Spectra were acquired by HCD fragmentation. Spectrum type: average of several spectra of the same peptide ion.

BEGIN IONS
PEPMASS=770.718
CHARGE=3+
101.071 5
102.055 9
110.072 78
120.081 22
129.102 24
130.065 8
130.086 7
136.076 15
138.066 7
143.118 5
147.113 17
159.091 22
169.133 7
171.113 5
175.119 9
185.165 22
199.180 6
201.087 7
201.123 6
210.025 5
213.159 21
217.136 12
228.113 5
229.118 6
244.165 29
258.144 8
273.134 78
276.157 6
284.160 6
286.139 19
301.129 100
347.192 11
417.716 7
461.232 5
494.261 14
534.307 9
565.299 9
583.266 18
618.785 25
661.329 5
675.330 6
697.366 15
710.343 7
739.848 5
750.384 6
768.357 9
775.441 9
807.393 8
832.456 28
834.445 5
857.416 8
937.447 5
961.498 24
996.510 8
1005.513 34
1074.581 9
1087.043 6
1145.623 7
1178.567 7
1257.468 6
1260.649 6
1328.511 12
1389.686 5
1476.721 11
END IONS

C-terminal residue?
Lysine, i.e. K.

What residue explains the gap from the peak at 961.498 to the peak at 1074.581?
Between the peaks lies a gap of 113.083, matching leucine or isoleucine (L/I), for which the residue mass is 113.084.

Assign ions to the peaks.
b2 301.129 | a2 273.134 | immonium H 110.072 | y19(2+) 1005.513 | y8 832.456 | b11(2+) 618.785 | y9 961.498 | y1-H2O 129.102 | internal VL-CO 185.165 | immonium F 120.081 | internal VL 213.159 | b10(2+) 583.266 | y1 147.113 | immonium Y 136.076 | b6 697.366 | y4 494.261 | y14 1476.721 | y3 347.192 | y5 565.299 | b14(2+) 768.357 | y7 775.441 | y10 1074.581 | immonium E 102.055 | internal PSVLH 534.307 | y2-H2O 258.144 | y19-H2O(2+) 996.510 | y15(2+) 807.393 | y1-NH3 130.086 | y11 1145.623 | internal AE 201.087 | b7(2+) 417.716 | b12(2+) 675.330 | y12 1260.649 | internal PSV 284.160 | y2 276.157 | y20(2+) 1087.043 | b13(2+) 739.848 | y13 1389.686 | b8(2+) 461.232

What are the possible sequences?
1. HYPSVLHSEDAIEGPLAFAEK, 0.99

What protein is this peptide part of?
Carnitinyl-CoA dehydratase (caiD, P31551), residues 233 to 253.

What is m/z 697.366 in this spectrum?
m/z 697.366 corresponds to b6, i.e. the first 6 residues (HYPSVL), charge 1+.